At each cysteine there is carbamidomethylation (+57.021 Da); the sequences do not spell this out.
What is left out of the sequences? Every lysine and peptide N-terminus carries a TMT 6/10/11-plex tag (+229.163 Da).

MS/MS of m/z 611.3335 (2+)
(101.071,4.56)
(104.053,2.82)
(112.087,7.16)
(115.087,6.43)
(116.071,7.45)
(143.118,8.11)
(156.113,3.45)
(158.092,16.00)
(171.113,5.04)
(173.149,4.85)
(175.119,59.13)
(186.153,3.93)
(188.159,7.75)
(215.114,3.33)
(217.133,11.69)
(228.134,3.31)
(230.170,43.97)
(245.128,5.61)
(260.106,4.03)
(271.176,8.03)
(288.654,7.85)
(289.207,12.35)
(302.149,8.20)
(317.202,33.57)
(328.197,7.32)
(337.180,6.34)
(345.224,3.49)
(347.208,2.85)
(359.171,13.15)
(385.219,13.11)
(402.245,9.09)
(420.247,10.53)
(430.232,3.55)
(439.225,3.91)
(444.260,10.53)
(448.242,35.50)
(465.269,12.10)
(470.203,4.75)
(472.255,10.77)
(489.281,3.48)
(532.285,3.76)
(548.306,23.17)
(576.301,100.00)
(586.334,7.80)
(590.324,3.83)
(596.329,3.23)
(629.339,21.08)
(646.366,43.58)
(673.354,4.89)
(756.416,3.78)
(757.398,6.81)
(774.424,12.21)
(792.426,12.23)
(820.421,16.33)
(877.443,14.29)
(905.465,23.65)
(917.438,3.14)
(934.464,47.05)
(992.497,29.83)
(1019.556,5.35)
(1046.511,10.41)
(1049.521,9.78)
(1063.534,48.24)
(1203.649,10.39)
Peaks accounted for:
175.12 y1
345.22 y3
402.25 y4
646.37 y6
774.42 y7
905.47 y8
317.20 b1
448.24 b2
576.30 b3
673.35 b4
820.42 b5
877.44 b6
934.46 b7
158.09 y1-NH3
271.18 y2-NH3
328.20 y3-NH3
385.22 y4-NH3
532.29 y5-NH3
629.34 y6-NH3
757.40 y7-NH3
430.23 b2-H2O
917.44 b7-NH3
289.21 a1
420.25 a2
548.31 a3
792.43 a5
143.12 int GI-CO
171.11 int GI
217.13 int PF-CO
228.13 int GGI
245.13 int PF
260.11 int MQ
302.15 int PFG
359.17 int PFGG
472.26 int PFGGI
101.07 immonium Q
104.05 immonium M
112.09 immonium R-NH3
230.17 cleaved tag
ID: SMQPFGGIR [0.99]
PTMs: only the fixed ones
Elemental formula: C51[13C]4H89N14[15N]O14S
Calculated mass: 1220.6539 Da
Precursor error: -1.2 ppm
Intensity explained: 75%
Bond coverage: 8 of 8
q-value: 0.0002
Protein: Formate acetyltransferase (pflB, Q99WZ7)
Taxon: Staphylococcus aureus
Measured neutral mass: 1220.652 Da

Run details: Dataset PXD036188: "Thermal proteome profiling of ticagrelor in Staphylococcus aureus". Sample organism: Staphylococcus aureus. Recorded for this sample: tmt mix: ticagrelor doses and temperatures (2D thermal proteome profiling). The enzyme used for digestion was trypsin. The mass spectrometer used for acquisition was Q Exactive.